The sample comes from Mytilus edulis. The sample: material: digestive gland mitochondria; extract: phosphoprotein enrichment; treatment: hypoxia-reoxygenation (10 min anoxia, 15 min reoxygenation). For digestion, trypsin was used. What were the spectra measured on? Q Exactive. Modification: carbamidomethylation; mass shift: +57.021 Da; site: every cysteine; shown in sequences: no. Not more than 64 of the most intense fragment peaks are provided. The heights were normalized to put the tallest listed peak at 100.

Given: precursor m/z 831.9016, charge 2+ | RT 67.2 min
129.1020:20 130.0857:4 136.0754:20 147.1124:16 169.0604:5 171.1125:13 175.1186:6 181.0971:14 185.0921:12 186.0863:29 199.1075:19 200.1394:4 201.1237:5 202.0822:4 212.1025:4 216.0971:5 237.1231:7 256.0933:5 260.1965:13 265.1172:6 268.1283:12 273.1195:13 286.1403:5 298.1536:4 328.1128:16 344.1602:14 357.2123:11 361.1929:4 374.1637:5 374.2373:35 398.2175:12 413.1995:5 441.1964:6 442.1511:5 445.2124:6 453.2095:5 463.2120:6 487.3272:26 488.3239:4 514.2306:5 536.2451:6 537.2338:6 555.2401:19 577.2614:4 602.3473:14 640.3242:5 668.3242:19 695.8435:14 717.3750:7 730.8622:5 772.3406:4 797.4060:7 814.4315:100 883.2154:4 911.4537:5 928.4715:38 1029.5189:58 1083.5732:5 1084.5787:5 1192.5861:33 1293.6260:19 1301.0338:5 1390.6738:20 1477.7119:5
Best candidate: ANSPTYTNPDDINLK
Assignment confidence: 99%
Mods: none
Theoretical neutral mass: 1661.7897 Da
Mass error: -0.6 ppm
Explained intensity: 84%
Bond coverage: 13 of 14
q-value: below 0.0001
Protein's organism: Mytilus edulis
Measured neutral mass: 1661.789 Da
Residues whose order the peaks leave open: A1-N2
Assigned peaks:
y7	814.4315
y9	1029.5189
y8	928.4715
y3	374.2373
y10	1192.5861
b2	186.0863
y4	487.3272
y12	1390.6738
immonium Y	136.0754
y1-H2O	129.1020
int(PDDIN)	555.2401
int(PT)	199.1075
y11	1293.6260
int(PDDINL)	668.3242
int(PDD)	328.1128
y1	147.1124
int(PT-H2O)	181.0971
y12²⁺	695.8435
y5	602.3473
b3	273.1195
y2	260.1965
int(PT-CO)	171.1125
int(SPT-H2O)	268.1283
int(SP)	185.0921
y3-NH3	357.2123
int(TY-CO)	237.1231
y6	717.3750
y7-NH3	797.4060
int(TY)	265.1172
int(PDDI)	441.1964
b2-NH3	169.0604
y13	1477.7119
int(TN)	216.0971
int(SPT)	286.1403
b3-NH3	256.0933
y8-NH3	911.4537
b5-H2O	453.2095
y1-NH3	130.0857
int(NP)	212.1025
int(PTYTN)	577.2614
int(NS)	202.0822